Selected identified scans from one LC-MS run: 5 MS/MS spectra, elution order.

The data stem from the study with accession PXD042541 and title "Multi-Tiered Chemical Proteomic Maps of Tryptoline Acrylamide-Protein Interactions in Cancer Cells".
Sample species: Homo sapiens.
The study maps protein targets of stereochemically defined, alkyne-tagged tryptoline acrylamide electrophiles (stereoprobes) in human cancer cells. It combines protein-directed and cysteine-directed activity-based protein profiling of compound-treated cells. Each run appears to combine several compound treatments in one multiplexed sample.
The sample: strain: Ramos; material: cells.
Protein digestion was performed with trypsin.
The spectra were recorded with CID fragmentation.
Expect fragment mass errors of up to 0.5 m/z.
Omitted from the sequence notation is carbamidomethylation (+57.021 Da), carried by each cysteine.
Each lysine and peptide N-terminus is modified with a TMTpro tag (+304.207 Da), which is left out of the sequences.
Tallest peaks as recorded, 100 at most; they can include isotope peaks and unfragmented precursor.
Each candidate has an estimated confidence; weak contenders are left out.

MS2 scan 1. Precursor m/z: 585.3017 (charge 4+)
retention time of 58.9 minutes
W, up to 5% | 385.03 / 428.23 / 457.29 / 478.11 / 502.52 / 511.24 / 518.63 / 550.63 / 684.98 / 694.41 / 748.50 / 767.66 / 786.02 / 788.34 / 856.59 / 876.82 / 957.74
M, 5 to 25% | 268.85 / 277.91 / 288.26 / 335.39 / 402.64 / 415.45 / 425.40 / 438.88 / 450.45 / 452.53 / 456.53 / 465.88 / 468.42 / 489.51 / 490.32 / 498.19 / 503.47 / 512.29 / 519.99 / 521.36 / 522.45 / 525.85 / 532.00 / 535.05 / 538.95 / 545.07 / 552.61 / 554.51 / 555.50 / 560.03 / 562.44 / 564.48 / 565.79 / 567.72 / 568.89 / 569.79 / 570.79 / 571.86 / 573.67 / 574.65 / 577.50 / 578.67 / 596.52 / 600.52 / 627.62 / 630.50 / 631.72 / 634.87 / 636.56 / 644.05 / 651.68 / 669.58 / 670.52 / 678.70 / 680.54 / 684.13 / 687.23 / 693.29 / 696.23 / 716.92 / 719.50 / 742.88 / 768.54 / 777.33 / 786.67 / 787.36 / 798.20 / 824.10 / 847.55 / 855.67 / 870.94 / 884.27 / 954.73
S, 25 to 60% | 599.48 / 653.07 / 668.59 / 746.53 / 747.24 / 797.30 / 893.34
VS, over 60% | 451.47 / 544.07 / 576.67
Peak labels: 288.26 = y2, 425.40 = y3, 468.42 = b1, 532.00 = y14^3, 554.51 = y4, 599.48 = b2, 600.52 = b2 13C, 631.72 = y11^2, 693.29 = b9^2, 696.23 = y12^2, 742.88 = b10^2, 746.53 = b3 or y13^2, 768.54 = y6, 797.30 = y14^2, 847.55 = b4, 855.67 = y7, 856.59 = y7 13C, 870.94 = y15^2, 893.34 = b13^2, 954.73 = y8
Possible identities: {"YMFTTEGHIVSVDEHLR": 0.99}

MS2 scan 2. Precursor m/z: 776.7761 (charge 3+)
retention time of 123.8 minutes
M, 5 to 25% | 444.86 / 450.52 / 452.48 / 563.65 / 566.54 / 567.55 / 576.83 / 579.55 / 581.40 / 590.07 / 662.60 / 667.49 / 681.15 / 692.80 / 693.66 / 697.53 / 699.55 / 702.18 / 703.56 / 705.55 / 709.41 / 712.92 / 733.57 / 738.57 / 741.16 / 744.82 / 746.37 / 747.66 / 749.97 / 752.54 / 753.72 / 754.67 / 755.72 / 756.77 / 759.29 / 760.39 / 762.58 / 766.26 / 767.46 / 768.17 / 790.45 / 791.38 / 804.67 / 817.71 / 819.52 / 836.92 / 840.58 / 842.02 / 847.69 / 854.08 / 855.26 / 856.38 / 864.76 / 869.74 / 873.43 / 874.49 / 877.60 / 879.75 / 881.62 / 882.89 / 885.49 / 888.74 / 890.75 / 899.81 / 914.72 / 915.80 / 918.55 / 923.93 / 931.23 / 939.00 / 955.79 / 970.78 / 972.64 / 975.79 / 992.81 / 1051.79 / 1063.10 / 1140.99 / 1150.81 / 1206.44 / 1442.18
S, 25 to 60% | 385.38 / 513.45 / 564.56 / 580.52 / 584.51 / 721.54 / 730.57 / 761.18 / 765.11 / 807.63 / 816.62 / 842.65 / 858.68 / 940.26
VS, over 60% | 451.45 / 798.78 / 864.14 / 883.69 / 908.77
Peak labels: 385.38 = y3, 513.45 = y4, 564.56 = a3, 584.51 = y5, 590.07 = y11^2, 681.15 = b11^2, 697.53 = y6, 705.55 = b4, 721.54 = b12-H2O^2, 730.57 = b12^2, 762.58 = b5, 798.78 = y7, 816.62 = b14^2, 864.14 = b15-H2O^2, 873.43 = b15^2, 877.60 = b6, 908.77 = b16^2, 972.64 = b17^2, 1150.81 = b9
Possible identities: {"SISLGDSEGPIVATLAQPLR": 0.99}

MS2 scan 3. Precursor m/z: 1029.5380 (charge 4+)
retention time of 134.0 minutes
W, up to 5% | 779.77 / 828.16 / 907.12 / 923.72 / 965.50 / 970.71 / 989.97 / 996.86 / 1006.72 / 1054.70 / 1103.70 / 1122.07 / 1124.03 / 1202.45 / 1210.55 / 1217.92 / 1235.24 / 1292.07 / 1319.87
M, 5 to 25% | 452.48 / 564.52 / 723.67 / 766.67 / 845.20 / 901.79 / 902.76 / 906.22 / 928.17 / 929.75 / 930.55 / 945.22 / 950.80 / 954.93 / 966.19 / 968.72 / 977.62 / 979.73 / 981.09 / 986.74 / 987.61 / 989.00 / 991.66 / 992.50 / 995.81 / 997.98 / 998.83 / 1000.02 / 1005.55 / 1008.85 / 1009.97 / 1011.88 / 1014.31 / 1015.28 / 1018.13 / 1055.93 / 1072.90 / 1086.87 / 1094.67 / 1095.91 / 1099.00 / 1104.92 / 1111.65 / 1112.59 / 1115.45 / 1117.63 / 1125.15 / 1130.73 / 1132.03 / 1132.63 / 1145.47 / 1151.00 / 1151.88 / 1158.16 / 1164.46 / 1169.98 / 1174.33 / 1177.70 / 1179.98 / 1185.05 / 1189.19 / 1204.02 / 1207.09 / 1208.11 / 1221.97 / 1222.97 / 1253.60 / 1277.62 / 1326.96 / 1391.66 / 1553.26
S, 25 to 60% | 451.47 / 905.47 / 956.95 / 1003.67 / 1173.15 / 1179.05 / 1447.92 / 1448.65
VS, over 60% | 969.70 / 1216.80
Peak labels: 451.47 = y1, 452.48 = y1 13C, 564.52 = y2, 766.67 = y4, 901.79 = b10^2, 1011.88 = y7 or y16-NH3^2, 1086.87 = b14-H2O^2, 1095.91 = b14^2, 1221.97 = y9, 1222.97 = y9 13C, 1253.60 = b17^2, 1326.96 = b18^2 or b6, 1447.92 = b20^2
Possible identities: {"SEEKDECAMISTSIGEEFELPISSATTIK": 0.99}

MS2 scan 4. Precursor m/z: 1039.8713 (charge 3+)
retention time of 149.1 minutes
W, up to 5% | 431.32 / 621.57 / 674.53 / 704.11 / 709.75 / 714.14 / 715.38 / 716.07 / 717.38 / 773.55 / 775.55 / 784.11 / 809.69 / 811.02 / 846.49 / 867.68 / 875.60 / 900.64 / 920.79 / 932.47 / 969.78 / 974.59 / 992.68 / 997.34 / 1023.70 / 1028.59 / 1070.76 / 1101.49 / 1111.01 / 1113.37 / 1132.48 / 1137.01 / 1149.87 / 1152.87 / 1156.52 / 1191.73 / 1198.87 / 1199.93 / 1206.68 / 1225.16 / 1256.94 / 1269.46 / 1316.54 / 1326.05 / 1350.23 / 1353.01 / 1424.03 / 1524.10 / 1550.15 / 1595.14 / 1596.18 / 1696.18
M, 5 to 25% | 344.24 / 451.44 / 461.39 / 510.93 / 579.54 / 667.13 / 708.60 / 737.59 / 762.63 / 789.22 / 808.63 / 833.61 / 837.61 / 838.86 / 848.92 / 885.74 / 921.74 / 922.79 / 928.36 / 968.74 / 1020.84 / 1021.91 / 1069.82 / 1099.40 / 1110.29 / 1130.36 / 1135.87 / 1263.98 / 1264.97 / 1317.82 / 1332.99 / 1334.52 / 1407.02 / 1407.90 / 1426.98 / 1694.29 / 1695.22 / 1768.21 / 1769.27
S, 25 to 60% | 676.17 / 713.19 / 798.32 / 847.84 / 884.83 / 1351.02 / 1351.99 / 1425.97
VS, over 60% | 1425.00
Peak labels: 451.44 = y1, 579.54 = y2, 676.17 = b10^2, 708.60 = y3, 709.75 = y3 13C, 713.19 = y9^2, 737.59 = b4, 798.32 = b12^2, 808.63 = b5, 809.69 = b5 13C, 837.61 = y4, 838.86 = b13-H2O^2, 847.84 = b13^2, 884.83 = y12^2, 921.74 = b6, 922.79 = b6 13C, 928.36 = y13^2, 968.74 = y5, 969.78 = y5 13C, 1020.84 = b7, 1021.91 = b7 13C, 1069.82 = y6, 1070.76 = y6 13C, 1099.40 = y16^2, 1135.87 = b8, 1137.01 = b8 13C, 1198.87 = y7, 1199.93 = y7 13C, 1263.98 = b9, 1264.97 = b9 13C, 1332.99 = b10-H2O, 1334.52 = b21^2, 1351.02 = b10, 1351.99 = b10 13C, 1425.00 = y9, 1425.97 = y9 13C, 1524.10 = y10, 1595.14 = b12, 1596.18 = b12 13C, 1694.29 = b13, 1695.22 = b13 13C, 1768.21 = y12, 1769.27 = y12 13C
Possible identities: {"GVFEAIVDQSPFVPEETMEEQK": 0.99}

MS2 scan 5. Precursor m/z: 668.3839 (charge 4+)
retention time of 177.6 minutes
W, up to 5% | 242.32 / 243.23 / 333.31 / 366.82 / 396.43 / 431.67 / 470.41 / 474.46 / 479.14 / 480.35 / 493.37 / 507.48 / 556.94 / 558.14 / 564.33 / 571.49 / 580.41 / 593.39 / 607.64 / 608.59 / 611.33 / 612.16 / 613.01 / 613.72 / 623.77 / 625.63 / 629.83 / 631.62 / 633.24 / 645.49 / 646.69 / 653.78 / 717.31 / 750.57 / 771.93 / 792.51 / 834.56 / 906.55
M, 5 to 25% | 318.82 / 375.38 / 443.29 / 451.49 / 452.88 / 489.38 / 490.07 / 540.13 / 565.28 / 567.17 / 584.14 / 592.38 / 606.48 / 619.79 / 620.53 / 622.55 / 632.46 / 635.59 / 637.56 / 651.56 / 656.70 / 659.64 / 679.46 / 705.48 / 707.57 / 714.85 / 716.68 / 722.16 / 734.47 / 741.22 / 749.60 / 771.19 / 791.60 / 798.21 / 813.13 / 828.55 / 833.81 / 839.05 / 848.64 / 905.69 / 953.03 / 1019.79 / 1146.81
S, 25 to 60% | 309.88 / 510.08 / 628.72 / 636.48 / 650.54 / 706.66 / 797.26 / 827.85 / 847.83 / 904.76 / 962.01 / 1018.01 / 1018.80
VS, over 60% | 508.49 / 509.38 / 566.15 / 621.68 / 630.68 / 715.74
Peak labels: 318.82 = y3^2, 375.38 = y4^2, 451.49 = y1, 489.38 = y6^2, 508.49 = y2, 540.13 = y7^2, 566.15 = b7^2, 621.68 = y8^2, 630.68 = b8^2, 636.48 = y3, 637.56 = y3 13C, 706.66 = y10^2, 715.74 = b10^2, 749.60 = y4, 750.57 = y4 13C, 771.19 = y11^2, 791.60 = b4, 797.26 = b11^2, 827.85 = y12^2, 847.83 = b12^2, 904.76 = b5, 905.69 = b5 13C, 962.01 = b14^2, 1018.01 = b15^2 or b6
Possible identities: {"ELEDLIIEAVYTDIIQGK": 0.99}